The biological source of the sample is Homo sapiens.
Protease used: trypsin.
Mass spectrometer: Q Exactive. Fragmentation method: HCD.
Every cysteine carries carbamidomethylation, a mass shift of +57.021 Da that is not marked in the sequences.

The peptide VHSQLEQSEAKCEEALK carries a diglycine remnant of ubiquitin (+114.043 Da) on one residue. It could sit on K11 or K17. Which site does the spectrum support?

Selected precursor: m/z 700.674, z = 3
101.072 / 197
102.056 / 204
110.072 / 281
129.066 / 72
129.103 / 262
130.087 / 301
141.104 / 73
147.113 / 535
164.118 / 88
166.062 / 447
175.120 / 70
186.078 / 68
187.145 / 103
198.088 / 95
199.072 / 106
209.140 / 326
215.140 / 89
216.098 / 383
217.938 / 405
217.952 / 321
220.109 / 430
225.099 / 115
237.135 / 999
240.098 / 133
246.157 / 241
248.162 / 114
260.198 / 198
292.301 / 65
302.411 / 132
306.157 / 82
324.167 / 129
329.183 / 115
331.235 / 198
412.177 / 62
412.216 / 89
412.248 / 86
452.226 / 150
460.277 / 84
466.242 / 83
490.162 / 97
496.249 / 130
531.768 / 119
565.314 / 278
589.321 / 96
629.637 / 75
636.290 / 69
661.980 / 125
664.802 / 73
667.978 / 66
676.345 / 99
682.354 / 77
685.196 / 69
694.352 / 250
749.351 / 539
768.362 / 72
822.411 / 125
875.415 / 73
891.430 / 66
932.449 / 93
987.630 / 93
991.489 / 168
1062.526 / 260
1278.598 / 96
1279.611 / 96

When tested against y1 at 147.113, y2 at 260.198 and y6 at 749.351, the placement at K11 holds and the placement at K17 does not. The modified site is K11, giving VHSQLEQSEAK[GG]CEEALK.

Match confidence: 0.99
Labelled peaks: 237.14 [b2]; 749.35 [y6]; 147.11 [y1]; 216.10 [internal-SQ]; 209.14 [a2]; 130.09 [y1-NH3]; 110.07 [imm H]; 565.31 [b5]; 129.10 [y1-H2O]; 1062.53 [y8]; 694.35 [b6]; 102.06 [imm E]; 260.20 [y2]; 331.24 [y3]; 101.07 [imm Q]; 991.49 [y7]; 452.23 [b4]; 496.25 [y7 2+]; 324.17 [b3]; 822.41 [b7]; 531.77 [y8 2+]; 329.18 [internal-SQL]; 225.10 [internal-HS]; 490.16 [internal-CEEA]; 1279.61 [y10 13C]; 589.32 [y5]; 1278.60 [y10]; 198.09 [internal-SQ-H2O]; 932.45 [y15 2+]; 460.28 [y4]; 466.24 [internal-HSQL]; 306.16 [b3-H2O]; 768.36 [y12 2+]; 891.43 [b8-H2O]